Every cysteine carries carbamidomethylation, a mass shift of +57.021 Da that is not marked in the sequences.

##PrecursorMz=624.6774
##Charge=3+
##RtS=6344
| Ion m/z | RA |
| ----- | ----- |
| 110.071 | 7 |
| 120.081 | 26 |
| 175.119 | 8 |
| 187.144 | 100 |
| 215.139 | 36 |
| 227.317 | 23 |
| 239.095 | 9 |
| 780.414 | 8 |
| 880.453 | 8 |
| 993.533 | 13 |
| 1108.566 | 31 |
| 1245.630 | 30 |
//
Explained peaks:
| m/z | ion |
|---|---|
| 110.071 | Imm-H |
| 120.081 | Imm-F |
| 175.119 | y1 |
| 187.144 | a2 |
| 215.139 | b2 |
| 880.453 | y7 |
| 993.533 | y8 |
| 1108.566 | y9 |
| 1245.630 | y10 |
Matches:
  TLVSLLHDLQSTEIFR (0.90)
Mods: none; Chemical formula: C84H138N22O26; Error: -2.6 ppm; Explained intensity: 87%; Bonds covered: 6 of 15; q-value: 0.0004; Protein: LRRK2 ARM repeat domain-containing protein (LOC101253450, A0A3Q7JME2); Taxon: Solanum lycopersicum; Measured neutral mass: 1871.010 Da; Order taken from the database: T1-L2, V3-L6, Q10-F15

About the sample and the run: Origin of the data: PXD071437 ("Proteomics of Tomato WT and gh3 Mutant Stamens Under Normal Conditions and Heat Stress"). This one is from Solanum lycopersicum. Recorded for this sample: strain: Micro-Tom; material: stamens from 10 mm floral buds. Proteins were digested with trypsin. The instrument was Q Exactive.